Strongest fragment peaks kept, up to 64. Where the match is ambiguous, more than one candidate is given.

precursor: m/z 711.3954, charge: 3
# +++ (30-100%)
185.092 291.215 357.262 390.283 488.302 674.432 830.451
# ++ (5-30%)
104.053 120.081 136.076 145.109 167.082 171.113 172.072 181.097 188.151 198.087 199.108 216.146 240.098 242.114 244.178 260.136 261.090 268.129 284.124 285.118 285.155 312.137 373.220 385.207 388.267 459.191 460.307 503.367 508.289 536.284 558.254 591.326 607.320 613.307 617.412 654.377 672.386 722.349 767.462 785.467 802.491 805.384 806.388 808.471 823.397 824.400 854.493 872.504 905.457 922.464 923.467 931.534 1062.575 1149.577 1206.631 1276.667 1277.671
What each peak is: b3 at 488.302 | y1 at 291.215 | y2 at 390.283 | b2 at 357.262 | y5 at 674.432 | int. PS at 185.092 | b6 at 785.467 | b5-H2O at 654.377 | a3 at 460.307 | b5 at 672.386 | b7 at 872.504 | whole tag at 145.109 | b7-H2O at 854.493 | int. PT-H2O at 181.097 | y3 at 503.367 | int. PT at 199.108 | y6 at 802.491 | b6-H2O at 767.462 | int. PT-CO at 171.113 | y7 at 931.534 | b1 at 244.178 | y4 at 617.412 | Imm-M at 104.053 | int. PTME at 459.191 | y8 at 1062.575 | int. ME at 261.090 | int. PS-H2O at 167.082 | int. PSLS at 385.207 | int. GN at 172.072 | int. GNI at 285.155
Match: [+144.1021]-VLMPSLSPTMEQGNIVK[+144.1021]
How sure: 99%
Modified residues: an iTRAQ 4-plex tag on the N-terminus and an iTRAQ 4-plex tag on K17
Elemental formula: C88[13C]6H162N22[15N]2O27S2
Calculated monoisotopic mass: 2131.1625 Da
Error: +0.9 ppm
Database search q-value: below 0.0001
Protein match: Pyruvate dehydrogenase protein X component, mitochondrial (Pdhx, Q8BKZ9)
Residues: 59-75
Measured neutral mass: 2131.164 Da
Order taken from the database: P4-S5, P8-T9

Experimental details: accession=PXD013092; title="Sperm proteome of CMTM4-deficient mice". The material is from Mus musculus. Recorded for this sample: material: sperm; itraq mix: Cmtm4 knockout and wild type. Protein digestion was performed with trypsin. Mass spectrometer: Q Exactive.